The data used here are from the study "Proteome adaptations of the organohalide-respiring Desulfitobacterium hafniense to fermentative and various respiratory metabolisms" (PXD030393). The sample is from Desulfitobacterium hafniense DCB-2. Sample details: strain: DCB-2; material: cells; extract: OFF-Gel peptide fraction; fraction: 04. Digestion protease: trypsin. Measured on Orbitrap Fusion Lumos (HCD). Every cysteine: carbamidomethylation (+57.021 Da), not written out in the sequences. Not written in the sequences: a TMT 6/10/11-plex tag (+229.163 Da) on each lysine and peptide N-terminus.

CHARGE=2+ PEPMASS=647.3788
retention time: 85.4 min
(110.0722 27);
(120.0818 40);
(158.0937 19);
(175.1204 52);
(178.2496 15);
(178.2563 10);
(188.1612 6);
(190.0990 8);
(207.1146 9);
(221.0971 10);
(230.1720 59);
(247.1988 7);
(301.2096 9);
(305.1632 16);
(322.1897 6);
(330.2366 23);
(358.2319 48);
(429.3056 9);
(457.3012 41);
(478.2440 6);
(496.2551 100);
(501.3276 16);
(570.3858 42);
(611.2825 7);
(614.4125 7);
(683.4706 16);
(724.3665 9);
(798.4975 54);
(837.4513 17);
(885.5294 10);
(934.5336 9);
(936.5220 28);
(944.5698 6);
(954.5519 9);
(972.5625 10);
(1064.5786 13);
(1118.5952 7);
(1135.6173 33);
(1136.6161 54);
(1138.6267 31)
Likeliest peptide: QVLLDSSFR
Confidence: 0.99
PTMs: only the fixed ones
Molecular formula: C55[13C]4H97N14[15N]O17
Error: +10.7 ppm
Protein: Oligoendopeptidase, M3 family (Dhaf_2943, B8FYP3)
Taxon: Desulfitobacterium hafniense
Neutral mass: 1292.743 Da
Specificity: one end was not made by the enzyme
Order not shown by the fragments: none
Assignments: [(120.0818, "immonium F"), (158.0937, "y1-NH3"), (175.1204, "y1"), (230.1720, "cleaved tag"), (305.1632, "y2-NH3"), (322.1897, "y2"), (330.2366, "a1"), (358.2319, "b1"), (429.3056, "a2"), (457.3012, "b2"), (478.2440, "y4-H2O"), (496.2551, "y4"), (570.3858, "b3"), (611.2825, "y5"), (683.4706, "b4"), (724.3665, "y6"), (798.4975, "b5"), (837.4513, "y7"), (885.5294, "b6"), (936.5220, "y8"), (944.5698, "a7"), (954.5519, "b7-H2O"), (972.5625, "b7")]